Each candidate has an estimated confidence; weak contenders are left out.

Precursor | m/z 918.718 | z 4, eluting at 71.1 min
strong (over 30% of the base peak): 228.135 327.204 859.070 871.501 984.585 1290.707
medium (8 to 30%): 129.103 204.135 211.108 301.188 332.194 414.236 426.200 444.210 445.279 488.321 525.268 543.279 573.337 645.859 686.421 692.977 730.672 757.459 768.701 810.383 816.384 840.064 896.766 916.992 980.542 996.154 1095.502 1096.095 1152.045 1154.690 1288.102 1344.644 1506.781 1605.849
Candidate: LKEEC(+57.02)DIPVMHDDQHGTAIISGAGLLNALQIQGK, 90%
Molecular formula: C157H259N45O52S2
Monoisotopic mass: 3670.8447 Da
Cleavages seen: 15 of 33
Assigned peaks: y2 +GK at 204.135 | y3 +Q at 332.194 | y4 +I at 445.279 | y5 +Q at 573.337 | y6 +L at 686.421 | y7 +A at 757.459 | y8 +N at 871.501 | y9 +L at 984.585 | y11 +GL at 1154.690 | y29++ at 1506.781 | b18+++ at 692.977 | b19++ +I at 1095.502 | b19+++ at 730.672 | b20++ +I at 1152.045 | b22+++ +SG at 816.384 | b23+++ +A at 840.064 | b24++ +G at 1288.102 | b24+++ at 859.070 | b25++ +L at 1344.644 | b25+++ at 896.766 | b28+++ +LNA at 996.154 | y1-H2O at 129.103 | internal LN at 228.135

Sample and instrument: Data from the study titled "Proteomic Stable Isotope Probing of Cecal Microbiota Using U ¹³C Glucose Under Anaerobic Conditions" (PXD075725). Sample conditions: organism: mouse cecal microbiota; treatment: 100% U-13C glucose labelling; medium: deoxygenated M9 medium with 0.3 g/L sodium thioglycolate; setting: anaerobic incubation. The proteins underwent trypsin digestion. Fragmentation: HCD; instrument: Orbitrap Fusion Lumos.